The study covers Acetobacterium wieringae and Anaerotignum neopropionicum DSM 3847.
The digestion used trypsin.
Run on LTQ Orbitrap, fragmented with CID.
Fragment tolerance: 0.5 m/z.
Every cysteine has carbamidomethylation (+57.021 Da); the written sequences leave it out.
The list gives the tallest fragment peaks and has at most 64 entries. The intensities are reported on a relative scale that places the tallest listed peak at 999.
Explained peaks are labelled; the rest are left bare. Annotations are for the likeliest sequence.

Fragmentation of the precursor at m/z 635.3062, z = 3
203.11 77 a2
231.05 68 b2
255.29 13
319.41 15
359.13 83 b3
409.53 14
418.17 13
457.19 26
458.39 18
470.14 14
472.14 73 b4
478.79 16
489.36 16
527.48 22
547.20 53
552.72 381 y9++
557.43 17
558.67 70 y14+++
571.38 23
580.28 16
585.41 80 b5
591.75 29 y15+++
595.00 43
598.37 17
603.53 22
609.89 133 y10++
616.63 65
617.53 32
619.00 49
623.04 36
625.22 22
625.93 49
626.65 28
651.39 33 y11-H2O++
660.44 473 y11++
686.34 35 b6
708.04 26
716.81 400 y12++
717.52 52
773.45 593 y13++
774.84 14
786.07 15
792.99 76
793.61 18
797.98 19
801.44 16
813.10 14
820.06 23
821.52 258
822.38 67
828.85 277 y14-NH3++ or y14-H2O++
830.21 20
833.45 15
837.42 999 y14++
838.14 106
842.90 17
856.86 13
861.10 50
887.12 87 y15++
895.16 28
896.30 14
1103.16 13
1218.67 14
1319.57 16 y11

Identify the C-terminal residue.
Arginine, i.e. R.

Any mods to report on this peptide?
The answer is no.

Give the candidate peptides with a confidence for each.
MVQIITDSTCDISHQR
Assignment confidence: 0.99
Competing matches: nothing close

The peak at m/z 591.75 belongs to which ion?
The ion y15+++ accounts for m/z 591.75: the last 15 residues (VQIITDSTCDISHQR), charge 3+.